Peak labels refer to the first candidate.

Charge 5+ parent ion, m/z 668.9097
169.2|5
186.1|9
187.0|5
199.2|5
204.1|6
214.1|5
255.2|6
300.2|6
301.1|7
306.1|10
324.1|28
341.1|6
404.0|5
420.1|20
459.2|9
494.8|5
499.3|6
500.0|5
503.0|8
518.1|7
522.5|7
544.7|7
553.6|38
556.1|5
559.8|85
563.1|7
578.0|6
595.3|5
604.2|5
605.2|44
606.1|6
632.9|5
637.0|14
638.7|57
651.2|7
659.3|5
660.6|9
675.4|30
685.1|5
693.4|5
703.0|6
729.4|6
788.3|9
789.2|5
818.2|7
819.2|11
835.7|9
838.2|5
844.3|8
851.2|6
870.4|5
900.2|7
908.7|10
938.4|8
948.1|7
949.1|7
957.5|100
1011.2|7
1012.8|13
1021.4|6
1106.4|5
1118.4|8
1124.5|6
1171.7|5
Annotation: 204.1 -> y2, 563.1 -> y5, 908.7 -> y16 2+, 957.5 -> y17 2+, 638.7 -> y17 3+, 1021.4 -> y18 2+, 459.2 -> b5, 870.4 -> b9, 186.1 -> y2-H2O, 169.2 -> b2-H2O, 675.4 -> y6-NH3 or y18-H2O 3+, 1012.8 -> y18-H2O 2+ or y18-NH3 2+
Leading candidate: VSQGSKDPAEGDGAQPEETPRDGDKPEETQ[Deamidated]GK
Confidence: long shot

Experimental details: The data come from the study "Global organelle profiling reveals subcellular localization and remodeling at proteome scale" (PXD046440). The study covers Homo sapiens and Human coronavirus OC43. Sample conditions: strain: HEK293; material: cells. Digestion protease: trypsin. The measurements used Orbitrap Fusion Lumos as the mass spectrometer and HCD for fragmentation. Fragment tolerance: 0.5 m/z.